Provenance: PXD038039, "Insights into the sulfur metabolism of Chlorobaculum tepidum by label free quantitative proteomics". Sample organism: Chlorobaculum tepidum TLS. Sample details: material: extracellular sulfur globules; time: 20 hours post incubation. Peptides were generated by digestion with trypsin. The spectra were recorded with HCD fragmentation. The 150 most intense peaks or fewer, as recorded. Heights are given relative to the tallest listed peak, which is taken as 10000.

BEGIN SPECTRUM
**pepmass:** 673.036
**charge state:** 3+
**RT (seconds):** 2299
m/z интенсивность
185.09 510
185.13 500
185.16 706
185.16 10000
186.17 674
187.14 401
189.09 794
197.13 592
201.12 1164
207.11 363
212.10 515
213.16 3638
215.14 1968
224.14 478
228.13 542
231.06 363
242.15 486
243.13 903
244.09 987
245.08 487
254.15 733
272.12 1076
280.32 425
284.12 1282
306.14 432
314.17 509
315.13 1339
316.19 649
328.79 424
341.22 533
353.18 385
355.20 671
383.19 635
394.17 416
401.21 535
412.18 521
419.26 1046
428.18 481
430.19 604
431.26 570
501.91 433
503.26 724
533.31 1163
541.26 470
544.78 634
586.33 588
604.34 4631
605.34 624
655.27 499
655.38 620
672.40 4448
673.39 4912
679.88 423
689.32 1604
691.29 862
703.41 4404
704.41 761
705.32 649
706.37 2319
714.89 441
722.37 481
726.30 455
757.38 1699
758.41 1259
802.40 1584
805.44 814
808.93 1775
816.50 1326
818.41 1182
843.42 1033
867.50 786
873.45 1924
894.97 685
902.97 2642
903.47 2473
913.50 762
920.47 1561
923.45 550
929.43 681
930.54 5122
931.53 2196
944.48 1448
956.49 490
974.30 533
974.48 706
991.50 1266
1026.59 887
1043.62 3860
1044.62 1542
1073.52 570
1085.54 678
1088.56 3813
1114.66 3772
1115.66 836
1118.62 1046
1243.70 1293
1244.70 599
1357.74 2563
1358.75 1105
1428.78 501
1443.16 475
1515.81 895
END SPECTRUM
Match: VLSTTSANEAINIVANSGKK
Confidence in the match: 99%
Formula: C85H149N25O31; Calculated monoisotopic mass: 2016.0851 Da; Explained intensity: 55%; Backbone bonds with an ion: 14 of 19; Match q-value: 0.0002; Source protein: histidine kinase (CT0531, Q8KF01); Residues: 603-622; Organism: Chlorobaculum tepidum; Precursor neutral mass: 2016.086 Da; Residues whose order the peaks leave open: V1-L2, S3-T4, S17-K20
Matched peaks: 419.26 is y_4 | 533.31 is y_5 | 604.34 is y_6 | 703.41 is y_7 | 816.50 is y_8 | 930.54 is y_9 | 1043.62 is y_10 | 1114.66 is y_11 | 1243.70 is y_12 | 1357.74 is y_13 | 1428.78 is y_14 | 714.89 is y_14(2+) | 1515.81 is y_15 | 758.41 is y_15(2+) | 808.93 is y_16(2+) | 902.97 is y_18(2+) | 213.16 is b_2 | 974.48 is b_10 | 586.33 is y_6-H2O | 913.50 is y_9-NH3 | 1026.59 is y_10-NH3 | 757.38 is b_8-NH3 | 185.16 is a_2 | 185.13 is internal-AI | 189.09 is internal-ST | 201.12 is internal-LS | 228.13 is internal-IN | 244.09 is internal-NE | 314.17 is internal-EAI | 315.13 is internal-ANE | 341.22 is internal-INI | 186.17 is a_2 isotope | 704.41 is y_7 isotope | 903.47 is y_18(2+) isotope | 931.53 is y_9 isotope | 1044.62 is y_10 isotope | 1115.66 is y_11 isotope | 1244.70 is y_12 isotope | 1358.75 is y_13 isotope
Probably co-isolated: IDGM(+15.99)KGSLIPADVTVTETR, 3+, precursor 673.69. Ions: 705.32 is b_7 | 706.37 is y_6 | 805.44 is y_7 | 818.41 is b_8 | 920.47 is y_8 | 991.50 is y_9 | 1088.56 is y_10